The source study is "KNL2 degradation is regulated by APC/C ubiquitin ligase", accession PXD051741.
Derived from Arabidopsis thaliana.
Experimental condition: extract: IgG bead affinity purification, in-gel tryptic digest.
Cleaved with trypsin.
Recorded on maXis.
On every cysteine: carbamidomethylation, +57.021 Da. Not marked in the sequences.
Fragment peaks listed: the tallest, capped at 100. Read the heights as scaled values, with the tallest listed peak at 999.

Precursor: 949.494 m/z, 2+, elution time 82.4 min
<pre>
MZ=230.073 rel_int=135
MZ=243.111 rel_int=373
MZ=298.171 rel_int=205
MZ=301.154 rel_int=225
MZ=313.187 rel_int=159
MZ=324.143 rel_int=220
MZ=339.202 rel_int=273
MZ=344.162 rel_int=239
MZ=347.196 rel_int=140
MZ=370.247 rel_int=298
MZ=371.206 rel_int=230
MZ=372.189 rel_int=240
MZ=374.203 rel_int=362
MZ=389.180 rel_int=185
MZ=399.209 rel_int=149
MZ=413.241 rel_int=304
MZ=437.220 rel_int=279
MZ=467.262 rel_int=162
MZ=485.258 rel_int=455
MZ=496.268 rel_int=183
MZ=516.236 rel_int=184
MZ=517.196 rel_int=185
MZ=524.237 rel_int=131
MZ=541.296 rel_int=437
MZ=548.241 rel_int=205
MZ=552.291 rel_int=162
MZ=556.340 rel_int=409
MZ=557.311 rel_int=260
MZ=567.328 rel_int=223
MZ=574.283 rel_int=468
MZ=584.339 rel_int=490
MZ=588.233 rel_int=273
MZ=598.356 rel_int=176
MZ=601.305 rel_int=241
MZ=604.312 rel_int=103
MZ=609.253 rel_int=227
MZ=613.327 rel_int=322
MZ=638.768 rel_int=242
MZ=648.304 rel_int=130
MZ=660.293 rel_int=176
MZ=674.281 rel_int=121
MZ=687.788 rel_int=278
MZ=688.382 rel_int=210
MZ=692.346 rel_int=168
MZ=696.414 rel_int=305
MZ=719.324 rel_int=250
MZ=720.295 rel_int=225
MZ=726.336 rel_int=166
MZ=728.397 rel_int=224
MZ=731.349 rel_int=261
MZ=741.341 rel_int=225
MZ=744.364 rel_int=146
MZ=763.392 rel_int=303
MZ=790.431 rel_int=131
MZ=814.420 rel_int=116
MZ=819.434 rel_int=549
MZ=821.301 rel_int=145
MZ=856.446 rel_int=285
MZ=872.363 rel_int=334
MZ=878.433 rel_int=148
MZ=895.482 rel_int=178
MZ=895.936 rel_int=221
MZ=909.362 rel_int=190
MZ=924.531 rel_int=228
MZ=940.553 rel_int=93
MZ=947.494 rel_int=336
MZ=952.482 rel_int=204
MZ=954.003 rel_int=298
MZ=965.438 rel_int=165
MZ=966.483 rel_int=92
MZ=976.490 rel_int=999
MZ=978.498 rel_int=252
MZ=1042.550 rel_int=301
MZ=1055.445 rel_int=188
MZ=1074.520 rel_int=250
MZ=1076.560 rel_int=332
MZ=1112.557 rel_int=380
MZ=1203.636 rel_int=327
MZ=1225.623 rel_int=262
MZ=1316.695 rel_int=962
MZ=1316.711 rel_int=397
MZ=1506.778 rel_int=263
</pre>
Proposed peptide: VAELTDNIQQIVEALQN
Confidence in the match: 80%
Explained peaks:
y3 374.203
b4 413.241
y5 574.283
b7-NH3 726.336
b8 856.446
b9-H2O 966.483
y9 1042.550
b10 1112.557
b14-H2O 1506.778